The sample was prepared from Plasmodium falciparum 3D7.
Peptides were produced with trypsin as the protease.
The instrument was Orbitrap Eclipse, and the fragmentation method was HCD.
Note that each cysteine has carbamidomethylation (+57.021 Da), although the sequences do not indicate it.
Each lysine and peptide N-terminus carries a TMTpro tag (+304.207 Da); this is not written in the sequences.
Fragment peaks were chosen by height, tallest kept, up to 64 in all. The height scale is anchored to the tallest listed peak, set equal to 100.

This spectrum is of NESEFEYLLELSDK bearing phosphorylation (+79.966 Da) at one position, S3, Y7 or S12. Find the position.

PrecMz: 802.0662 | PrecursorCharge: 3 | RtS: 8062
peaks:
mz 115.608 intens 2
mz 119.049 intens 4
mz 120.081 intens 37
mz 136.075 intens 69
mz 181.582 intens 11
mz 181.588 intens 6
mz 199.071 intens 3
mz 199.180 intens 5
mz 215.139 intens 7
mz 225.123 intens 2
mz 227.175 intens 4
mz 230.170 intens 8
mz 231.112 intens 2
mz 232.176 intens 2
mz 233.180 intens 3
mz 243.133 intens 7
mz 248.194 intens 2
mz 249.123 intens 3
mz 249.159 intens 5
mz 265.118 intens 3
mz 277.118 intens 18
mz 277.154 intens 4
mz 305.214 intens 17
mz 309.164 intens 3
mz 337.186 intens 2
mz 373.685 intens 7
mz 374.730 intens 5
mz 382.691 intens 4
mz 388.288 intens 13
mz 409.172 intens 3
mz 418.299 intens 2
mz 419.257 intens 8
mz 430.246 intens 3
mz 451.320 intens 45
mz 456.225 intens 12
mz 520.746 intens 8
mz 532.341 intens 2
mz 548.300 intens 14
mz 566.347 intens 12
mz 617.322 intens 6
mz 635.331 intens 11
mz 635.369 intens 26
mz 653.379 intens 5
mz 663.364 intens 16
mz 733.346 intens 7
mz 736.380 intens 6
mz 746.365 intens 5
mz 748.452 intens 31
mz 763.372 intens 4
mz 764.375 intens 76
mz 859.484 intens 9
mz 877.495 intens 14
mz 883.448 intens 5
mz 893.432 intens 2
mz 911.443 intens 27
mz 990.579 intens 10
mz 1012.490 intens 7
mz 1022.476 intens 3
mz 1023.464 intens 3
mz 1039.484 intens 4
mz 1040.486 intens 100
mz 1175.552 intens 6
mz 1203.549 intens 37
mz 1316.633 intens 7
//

Agreement with y3 at 733.346, b7 at 1203.549 and b8 at 1316.633 is found for S12 but not for Y7. Fits S12, not S3: b4 at 764.375, b6 at 1040.486 and b7 at 1203.549. The peptide is NESEFEYLLELS(ph)DK; the site is S12.

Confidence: 99%
What each peak is: 120.081 imm(F) | 136.075 imm(Y) | 199.180 int LL-CO | 215.139 int LE-CO | 225.123 int LE-H2O | 227.175 int LL | 243.133 int LE | 249.123 int EF-CO | 249.159 int YL-CO | 277.118 int EF | 277.154 int YL | 305.214 cleaved tag | 374.730 y4-H3PO4 2+ | 419.257 b1 | 451.320 y1 | 548.300 b2 | 566.347 y2 | 617.322 b3-H2O | 635.331 b3 | 635.369 y3-H3PO4 | 733.346 y3 | 736.380 a4 | 746.365 b4-H2O | 748.452 y4-H3PO4 | 764.375 b4 | 877.495 y5-H3PO4 | 883.448 a5 | 893.432 b5-H2O | 911.443 b5 | 990.579 y6-H3PO4 | 1012.490 a6 | 1022.476 b6-H2O | 1023.464 b6-NH3 | 1040.486 b6 | 1175.552 a7 | 1203.549 b7 | 1316.633 b8